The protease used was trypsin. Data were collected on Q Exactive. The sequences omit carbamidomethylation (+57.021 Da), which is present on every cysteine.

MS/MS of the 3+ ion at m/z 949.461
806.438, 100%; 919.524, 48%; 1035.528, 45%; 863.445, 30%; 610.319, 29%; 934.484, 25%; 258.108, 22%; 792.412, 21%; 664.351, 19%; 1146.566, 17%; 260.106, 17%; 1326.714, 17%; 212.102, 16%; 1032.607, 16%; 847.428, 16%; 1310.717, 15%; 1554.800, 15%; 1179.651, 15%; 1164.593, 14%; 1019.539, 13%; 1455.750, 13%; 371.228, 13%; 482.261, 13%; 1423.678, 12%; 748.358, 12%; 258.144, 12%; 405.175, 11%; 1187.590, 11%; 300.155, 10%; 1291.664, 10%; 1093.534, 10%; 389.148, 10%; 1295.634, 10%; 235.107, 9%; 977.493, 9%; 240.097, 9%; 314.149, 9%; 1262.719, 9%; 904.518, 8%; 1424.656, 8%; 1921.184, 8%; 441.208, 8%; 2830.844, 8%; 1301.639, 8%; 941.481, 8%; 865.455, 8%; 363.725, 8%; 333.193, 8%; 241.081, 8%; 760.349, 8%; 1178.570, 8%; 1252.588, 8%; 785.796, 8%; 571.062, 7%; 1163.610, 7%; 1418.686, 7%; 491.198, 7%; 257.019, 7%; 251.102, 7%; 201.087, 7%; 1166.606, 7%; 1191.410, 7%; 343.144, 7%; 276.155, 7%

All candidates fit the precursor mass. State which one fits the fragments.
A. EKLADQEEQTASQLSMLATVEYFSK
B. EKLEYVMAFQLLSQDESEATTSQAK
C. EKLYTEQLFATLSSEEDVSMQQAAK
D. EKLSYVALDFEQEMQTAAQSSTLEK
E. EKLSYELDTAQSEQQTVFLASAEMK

The answer is D, EKLSYVALDFEQEMQTAAQSSTLEK. Matches (b and y ions) = 2 for A, 3 for B, 2 for C, 12 for D and 3 for E.

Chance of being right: 99%
Peak identities: b2 258.144, y2 276.155, int ALD 300.155, b3 371.228, int QEM 389.148, int FEQ 405.175, y6 664.351, y7 792.412, y8 863.445, b8 904.518, y9 934.484, b9 1019.539, y10 1035.528, y11-NH3 1146.566, b10 1166.606, y13 1423.678